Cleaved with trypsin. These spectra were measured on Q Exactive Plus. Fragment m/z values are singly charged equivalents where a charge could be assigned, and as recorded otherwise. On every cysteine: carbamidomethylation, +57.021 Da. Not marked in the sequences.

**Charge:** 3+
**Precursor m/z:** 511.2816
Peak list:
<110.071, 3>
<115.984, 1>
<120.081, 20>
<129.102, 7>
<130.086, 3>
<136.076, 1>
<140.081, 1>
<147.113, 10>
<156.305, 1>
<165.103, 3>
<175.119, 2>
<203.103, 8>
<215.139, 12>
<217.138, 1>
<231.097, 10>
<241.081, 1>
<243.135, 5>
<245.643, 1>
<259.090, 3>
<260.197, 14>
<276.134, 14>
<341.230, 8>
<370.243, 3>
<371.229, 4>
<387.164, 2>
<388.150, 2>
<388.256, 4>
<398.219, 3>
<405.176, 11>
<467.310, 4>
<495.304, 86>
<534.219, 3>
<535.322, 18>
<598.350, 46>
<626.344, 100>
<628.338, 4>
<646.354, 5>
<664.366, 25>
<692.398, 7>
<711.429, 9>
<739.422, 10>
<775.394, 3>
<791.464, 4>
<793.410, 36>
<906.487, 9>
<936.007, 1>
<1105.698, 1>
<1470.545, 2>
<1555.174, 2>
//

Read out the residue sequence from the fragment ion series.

A precursor at m/z 511.2816 with charge 3+ means a neutral mass of 1530.823 Da.

y-ion series, C-terminus onward, starting at 19.018 (water plus a proton):
y1 147.113: +128.095 = K
y2 260.197: +113.084 = L/I
y3 388.256: +128.059 = Q
y4 535.322: +147.066 = F
y5 664.366: +129.044 = E
y6 793.410: +129.044 = E
y7 906.487: +113.077 = L/I
Remaining mass between the last y ion and MH+: 625.34 = an unassigned stretch

The b ions, taken from the N-terminus, build up from a proton (1.007):
b? 341.230: +340.223 = an unassigned stretch
b? 495.304: +154.074 = a gap that fits G + P (order open)
b? 626.344: +131.040 = M
b? 739.422: +113.078 = L/I

Partial sequence: {340.223}{154.074}MLEEFQLK. L = Leu or Ile.

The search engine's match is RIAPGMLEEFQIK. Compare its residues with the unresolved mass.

RIA accounts for the 340.223 gap (calc. 340.222).
PG accounts for the 154.074 gap (calc. 154.074).
Its calculated mass is 1530.823 Da, and the precursor gives 1530.823.

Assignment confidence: 0.99
Peak identities: b6 = 626.34, b5 = 495.30, a6 = 598.35, y6 = 793.41, y5 = 664.37, immonium F = 120.08, y4 = 535.32, internal FQ = 276.13, y2 = 260.20, internal LE-CO = 215.14, internal EFQ = 405.18, y1 = 147.11, b7 = 739.42, y7 = 906.49, a7 = 711.43, b3 = 341.23, y1-H2O = 129.10, internal LE = 243.14, y5-H2O = 646.35, a5 = 467.31, y3-NH3 = 371.23, y3 = 388.26, internal EEFQ = 534.22, y6-H2O = 775.39, y1-NH3 = 130.09, y3-H2O = 370.24, internal EFQ-H2O = 387.16